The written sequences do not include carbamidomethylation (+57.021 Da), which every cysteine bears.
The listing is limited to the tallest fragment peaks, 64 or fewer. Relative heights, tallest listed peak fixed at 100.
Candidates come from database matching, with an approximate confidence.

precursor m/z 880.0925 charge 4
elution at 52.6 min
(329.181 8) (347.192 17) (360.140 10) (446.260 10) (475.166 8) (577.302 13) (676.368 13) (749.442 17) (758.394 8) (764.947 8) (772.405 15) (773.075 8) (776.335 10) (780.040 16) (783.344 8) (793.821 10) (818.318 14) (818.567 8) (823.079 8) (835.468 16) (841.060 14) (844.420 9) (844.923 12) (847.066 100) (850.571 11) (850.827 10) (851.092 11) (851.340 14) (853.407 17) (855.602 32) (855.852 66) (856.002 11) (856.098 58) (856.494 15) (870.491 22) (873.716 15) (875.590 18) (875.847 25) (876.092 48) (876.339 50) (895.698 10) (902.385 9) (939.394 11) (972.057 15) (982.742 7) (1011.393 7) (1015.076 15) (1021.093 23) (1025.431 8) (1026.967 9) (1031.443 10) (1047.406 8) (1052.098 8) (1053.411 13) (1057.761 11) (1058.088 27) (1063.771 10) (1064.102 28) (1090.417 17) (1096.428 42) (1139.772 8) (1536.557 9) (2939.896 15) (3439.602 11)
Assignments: 347.192 [y3], 446.260 [y4], 577.302 [y5], 676.368 [y6], 895.698 [y22^3], 972.057 [y24^3], 1015.076 [y25^3], 1053.411 [y26^3], 1096.428 [y27^3], 360.140 [b3], 475.166 [b4], 1536.557 [b25^2], 329.181 [y3-H2O], 855.602 [prec-H3PO4^4], 875.590 [prec-H2O^4], 875.847 [prec-NH3^4], 855.852 [prec-H3PO4^4+i], 856.098 [prec-H3PO4^4+2i], 876.092 [prec-NH3^4+i], 876.339 [prec-NH3^4+2i]
First choice: TEEDENDDEDHEHKDDKTS[Phospho]PDS[Phospho]IVMVEAK, 55%; else TEEDENDDEDHEHKDDKT[Phospho]S[Phospho]PDSIVMVEAK, 20%; else TEEDENDDEDHEHKDDKT[Phospho]SPDS[Phospho]IVMVEAK, 10%
The peaks do not settle the modification site.
Precursor neutral mass: 3516.341 Da

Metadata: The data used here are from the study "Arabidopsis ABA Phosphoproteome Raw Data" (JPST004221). Sample: Arabidopsis thaliana. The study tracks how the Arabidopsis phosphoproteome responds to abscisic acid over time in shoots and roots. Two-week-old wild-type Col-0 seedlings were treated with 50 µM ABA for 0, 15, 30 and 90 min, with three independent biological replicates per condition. Digest: trypsin. Note that the data were acquired on Q Exactive with HCD fragmentation.